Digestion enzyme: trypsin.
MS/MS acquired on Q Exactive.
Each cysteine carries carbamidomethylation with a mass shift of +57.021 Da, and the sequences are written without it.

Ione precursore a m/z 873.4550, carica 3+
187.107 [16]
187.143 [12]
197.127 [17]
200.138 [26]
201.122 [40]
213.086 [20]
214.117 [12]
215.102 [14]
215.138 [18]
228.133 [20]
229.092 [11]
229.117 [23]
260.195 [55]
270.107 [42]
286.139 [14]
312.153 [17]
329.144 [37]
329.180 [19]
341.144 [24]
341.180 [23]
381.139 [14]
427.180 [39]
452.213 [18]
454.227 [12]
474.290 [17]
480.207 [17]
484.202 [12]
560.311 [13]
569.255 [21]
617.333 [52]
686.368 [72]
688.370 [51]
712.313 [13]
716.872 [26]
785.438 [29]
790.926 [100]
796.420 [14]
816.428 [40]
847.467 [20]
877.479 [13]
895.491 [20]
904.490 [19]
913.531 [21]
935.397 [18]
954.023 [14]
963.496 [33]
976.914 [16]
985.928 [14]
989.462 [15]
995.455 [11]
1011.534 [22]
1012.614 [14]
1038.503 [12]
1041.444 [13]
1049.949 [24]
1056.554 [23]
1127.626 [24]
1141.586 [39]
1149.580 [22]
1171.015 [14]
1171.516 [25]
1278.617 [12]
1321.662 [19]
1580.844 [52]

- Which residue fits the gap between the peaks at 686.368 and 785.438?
  Gap of 99.070 observed, consistent with residue mass 99.068 for valine (V).

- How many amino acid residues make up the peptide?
  Peptide length = 25 residues.

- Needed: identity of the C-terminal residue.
  Lysine (K)

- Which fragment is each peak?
  201.122: a2, 229.117: b2, 260.195: y2, 270.107: int GPD, 286.139: b3, 312.153: int PDV, 329.144: int DVN, 341.144: int PGAD, 427.180: int PDVD, 454.227: int PGADI, 474.290: y4, 480.207: b5-H2O, 569.255: int PGADID, 686.368: y6, 712.313: b7, 785.438: y7, 790.926: y15++, 847.467: y16++, 895.491: y17-H2O++, 904.490: y17++, 913.531: y8, 954.023: y18++, 1011.534: y19++, 1038.503: b10, 1127.626: y10, 1580.844: y15

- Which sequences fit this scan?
  VEGPDVDVNLPGADIDVKVPDVDIK
ID confidence: secure
Runners-up: none in contention

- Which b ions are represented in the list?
  b2, b3, b7 and b10.

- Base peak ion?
  The signal at m/z 790.926 is annotated y15++: the last 15 residues (PGADIDVKVPDVDIK), charge 2+.

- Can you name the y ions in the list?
  y2, y4, y6, y7, y8, y10, y15, y16, y17, y18 and y19.